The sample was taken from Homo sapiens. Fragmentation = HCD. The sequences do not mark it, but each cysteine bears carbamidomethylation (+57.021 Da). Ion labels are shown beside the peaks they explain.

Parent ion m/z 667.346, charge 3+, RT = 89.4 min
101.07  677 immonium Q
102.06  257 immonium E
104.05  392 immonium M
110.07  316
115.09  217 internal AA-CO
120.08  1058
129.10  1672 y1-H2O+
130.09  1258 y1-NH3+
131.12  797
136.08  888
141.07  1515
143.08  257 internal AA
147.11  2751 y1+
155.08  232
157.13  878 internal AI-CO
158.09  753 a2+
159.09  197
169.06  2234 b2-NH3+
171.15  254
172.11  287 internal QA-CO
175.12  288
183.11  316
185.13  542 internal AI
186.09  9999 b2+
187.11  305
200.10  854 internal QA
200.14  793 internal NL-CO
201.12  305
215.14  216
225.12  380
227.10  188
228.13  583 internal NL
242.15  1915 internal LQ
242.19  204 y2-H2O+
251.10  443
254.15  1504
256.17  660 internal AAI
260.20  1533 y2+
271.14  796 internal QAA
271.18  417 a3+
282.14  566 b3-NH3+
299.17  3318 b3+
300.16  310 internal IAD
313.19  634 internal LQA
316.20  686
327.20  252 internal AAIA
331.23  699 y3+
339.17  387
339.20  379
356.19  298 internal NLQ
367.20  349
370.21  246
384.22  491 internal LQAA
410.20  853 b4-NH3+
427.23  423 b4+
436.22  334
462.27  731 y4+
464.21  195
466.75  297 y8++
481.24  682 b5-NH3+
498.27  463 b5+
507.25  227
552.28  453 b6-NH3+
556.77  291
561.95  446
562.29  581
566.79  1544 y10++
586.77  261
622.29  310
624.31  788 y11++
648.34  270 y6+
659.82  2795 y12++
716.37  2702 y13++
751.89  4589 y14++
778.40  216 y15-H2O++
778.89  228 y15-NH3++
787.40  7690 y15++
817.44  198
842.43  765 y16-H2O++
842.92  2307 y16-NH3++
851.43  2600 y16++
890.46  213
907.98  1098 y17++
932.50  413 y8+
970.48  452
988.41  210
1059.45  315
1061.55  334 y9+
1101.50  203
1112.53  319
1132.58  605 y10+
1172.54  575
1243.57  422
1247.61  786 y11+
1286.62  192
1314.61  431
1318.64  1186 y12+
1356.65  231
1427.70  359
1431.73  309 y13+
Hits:
* ANLQAAIADAEQRGEMALK (very strong)
Order not fixed by the main ion series: A1-N2, Q12-R13, G14-E15